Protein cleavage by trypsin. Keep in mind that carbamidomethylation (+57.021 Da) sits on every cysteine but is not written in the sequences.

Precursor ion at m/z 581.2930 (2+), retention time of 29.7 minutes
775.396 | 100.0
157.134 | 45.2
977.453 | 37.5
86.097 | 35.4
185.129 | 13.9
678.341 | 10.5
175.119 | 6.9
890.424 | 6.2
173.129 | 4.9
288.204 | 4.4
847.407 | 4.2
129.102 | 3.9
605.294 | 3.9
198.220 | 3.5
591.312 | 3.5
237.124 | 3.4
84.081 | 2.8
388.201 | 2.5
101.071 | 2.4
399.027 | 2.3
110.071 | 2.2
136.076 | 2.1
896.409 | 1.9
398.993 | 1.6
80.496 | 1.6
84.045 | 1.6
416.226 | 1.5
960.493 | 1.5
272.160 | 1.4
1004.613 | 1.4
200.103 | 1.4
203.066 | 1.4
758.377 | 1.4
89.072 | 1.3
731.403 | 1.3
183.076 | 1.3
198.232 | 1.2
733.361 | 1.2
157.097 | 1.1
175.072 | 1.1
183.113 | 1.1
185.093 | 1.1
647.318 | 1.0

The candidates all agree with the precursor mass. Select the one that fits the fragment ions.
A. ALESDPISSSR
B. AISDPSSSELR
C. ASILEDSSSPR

Best fit: B

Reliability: high
Peak identities: 84.05 imm. E-H2O | 86.10 imm. L/I | 157.10 PS-CO internal | 157.13 a2 | 175.07 SS internal | 175.12 y1 | 185.09 PS internal | 185.13 b2 | 203.07 SD internal | 272.16 b3 | 288.20 y2 | 388.20 y7 2+ | 591.31 y5 | 678.34 y6 | 775.40 y7 | 890.42 y8 | 977.45 y9